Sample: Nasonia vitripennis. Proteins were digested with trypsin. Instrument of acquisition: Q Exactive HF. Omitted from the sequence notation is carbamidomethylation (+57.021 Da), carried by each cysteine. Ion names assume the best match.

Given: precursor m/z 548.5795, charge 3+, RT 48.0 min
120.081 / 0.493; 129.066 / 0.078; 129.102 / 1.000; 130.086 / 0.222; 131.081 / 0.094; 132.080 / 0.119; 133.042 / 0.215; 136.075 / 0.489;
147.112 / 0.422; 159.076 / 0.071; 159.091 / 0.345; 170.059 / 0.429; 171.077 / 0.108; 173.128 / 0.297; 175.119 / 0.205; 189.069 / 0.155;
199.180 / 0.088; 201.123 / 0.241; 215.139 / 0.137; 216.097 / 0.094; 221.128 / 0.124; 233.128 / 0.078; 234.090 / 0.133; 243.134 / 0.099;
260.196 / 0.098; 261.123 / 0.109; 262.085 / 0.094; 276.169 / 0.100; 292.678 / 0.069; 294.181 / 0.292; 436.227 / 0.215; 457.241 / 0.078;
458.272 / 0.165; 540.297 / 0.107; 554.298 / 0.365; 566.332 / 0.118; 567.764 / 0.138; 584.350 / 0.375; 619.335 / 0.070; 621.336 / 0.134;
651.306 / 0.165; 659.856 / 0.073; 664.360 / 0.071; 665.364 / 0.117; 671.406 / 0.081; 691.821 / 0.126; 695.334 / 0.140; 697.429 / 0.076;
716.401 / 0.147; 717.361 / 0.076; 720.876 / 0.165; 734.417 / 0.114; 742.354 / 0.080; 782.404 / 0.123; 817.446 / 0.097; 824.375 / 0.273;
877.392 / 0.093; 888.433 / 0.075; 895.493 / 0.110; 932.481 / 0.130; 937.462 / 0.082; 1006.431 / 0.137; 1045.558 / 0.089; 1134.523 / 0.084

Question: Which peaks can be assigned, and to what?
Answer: immonium F (120.081), y1-H2O (129.102), y1-NH3 (130.086), a1 (133.042), immonium Y (136.075), y1 (147.112), a2 (234.090), b2 (262.085), y2-H2O (276.169), y2 (294.181), y3 (457.241), y4 (554.298), y8²⁺ (567.764), y10²⁺ (691.821), y5 (717.361), y11²⁺ (742.354), y6 (877.392), y7 (1006.431), y8 (1134.523)

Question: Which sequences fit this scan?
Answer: CTTFKECYPYFK (prob. 0.99)

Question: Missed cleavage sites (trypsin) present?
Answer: Yes, 1; the enzyme did not cut after K5.

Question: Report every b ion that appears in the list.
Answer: b2.

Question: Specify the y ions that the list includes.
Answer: y1, y2, y3, y4, y5, y6, y7, y8, y10 and y11.